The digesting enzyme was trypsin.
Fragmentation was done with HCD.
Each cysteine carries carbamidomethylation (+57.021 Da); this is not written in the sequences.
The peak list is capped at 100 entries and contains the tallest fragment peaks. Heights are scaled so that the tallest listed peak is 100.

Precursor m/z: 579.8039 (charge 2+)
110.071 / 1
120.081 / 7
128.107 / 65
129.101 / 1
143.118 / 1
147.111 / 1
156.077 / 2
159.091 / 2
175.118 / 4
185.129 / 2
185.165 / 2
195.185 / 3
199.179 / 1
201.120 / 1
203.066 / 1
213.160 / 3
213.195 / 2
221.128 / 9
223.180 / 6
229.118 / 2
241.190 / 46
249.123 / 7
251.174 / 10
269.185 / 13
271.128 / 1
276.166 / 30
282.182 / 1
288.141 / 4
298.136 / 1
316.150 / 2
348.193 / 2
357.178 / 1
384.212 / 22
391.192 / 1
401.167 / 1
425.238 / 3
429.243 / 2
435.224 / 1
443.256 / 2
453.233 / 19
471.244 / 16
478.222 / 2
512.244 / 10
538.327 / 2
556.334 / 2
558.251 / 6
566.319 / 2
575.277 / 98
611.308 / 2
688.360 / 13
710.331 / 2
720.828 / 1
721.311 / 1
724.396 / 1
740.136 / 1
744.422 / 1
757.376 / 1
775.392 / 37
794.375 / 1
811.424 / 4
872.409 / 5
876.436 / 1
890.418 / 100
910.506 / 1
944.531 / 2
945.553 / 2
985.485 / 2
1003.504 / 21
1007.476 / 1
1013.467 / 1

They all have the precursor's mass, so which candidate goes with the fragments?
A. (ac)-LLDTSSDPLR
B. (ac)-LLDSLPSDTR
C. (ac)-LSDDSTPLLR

Option B: (ac)-LLDSLPSDTR.

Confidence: near certain, 99%
Fragment ions:
128.107,a1
175.118,y1
203.066,internal DS
229.118,internal LD
241.190,a2
251.174,b2-H2O
269.185,b2
276.166,y2
288.141,y5++
316.150,internal LDS
384.212,b3
391.192,y3
401.167,internal PSDT
453.233,b4-H2O
471.244,b4
478.222,y4
558.251,y5-NH3
566.319,b5-H2O
575.277,y5
688.360,y6
757.376,y7-H2O
775.392,y7
872.409,y8-H2O
890.418,y8
985.485,y9-H2O
1003.504,y9